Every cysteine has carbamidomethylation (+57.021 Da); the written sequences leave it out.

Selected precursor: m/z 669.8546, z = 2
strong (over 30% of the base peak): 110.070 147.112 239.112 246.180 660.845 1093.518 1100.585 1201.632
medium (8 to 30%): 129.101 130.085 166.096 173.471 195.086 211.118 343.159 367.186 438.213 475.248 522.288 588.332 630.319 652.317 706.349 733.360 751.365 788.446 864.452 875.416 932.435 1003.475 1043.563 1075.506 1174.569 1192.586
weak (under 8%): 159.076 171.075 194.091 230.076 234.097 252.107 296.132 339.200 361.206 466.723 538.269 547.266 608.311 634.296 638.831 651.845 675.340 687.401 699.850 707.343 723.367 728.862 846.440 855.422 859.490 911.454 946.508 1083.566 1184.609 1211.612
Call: HTGPSATVLNDVK (99%)
Calculated monoisotopic mass: 1337.6939 Da; Precursor error: +0.5 ppm; Cleavages seen: 12 of 12; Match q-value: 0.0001; From protein: Protein disulfide-isomerase (H4Q32_005533, A0ABQ8N100); Protein positions: 172-184; Taxon: Labeo rohita; Observed mass: 1337.695 Da
Assignments: 147.112 [y1+] | 246.180 [y2+] | 361.206 [y3+] | 475.248 [y4+] | 588.332 [y5+] | 687.401 [y6+] | 788.446 [y7+] | 859.490 [y8+] | 946.508 [y9+] | 1043.563 [y10+] | 522.288 [y10++] | 1100.585 [y11+] | 1201.632 [y12+] | 239.112 [b2+] | 296.132 [b3+] | 751.365 [b8+] | 864.452 [b9+] | 1093.518 [b11+] | 547.266 [b11++] | 1192.586 [b12+] | 129.101 [y1-H2O+] | 130.085 [y1-NH3+] | 1083.566 [y11-NH3+] | 1184.609 [y12-NH3+] | 634.296 [b7-H2O+] | 733.360 [b8-H2O+] | 367.186 [b8-H2O++] | 846.440 [b9-H2O+] | 1075.506 [b11-H2O+] | 1174.569 [b12-H2O+] | 211.118 [a2+] | 660.845 [p-H2O++] | 159.076 [internal TG] | 230.076 [internal ND] | 343.159 [internal LND] | 110.070 [immonium H]

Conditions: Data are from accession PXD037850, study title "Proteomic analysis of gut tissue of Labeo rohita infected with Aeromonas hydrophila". The sample under study is from Labeo rohita. The sample: material: intestine tissue; treatment: vehicle (PBS injection); time: 48 hours post infection. Digestion was done with trypsin. Instrument: Orbitrap Fusion; fragmentation: HCD.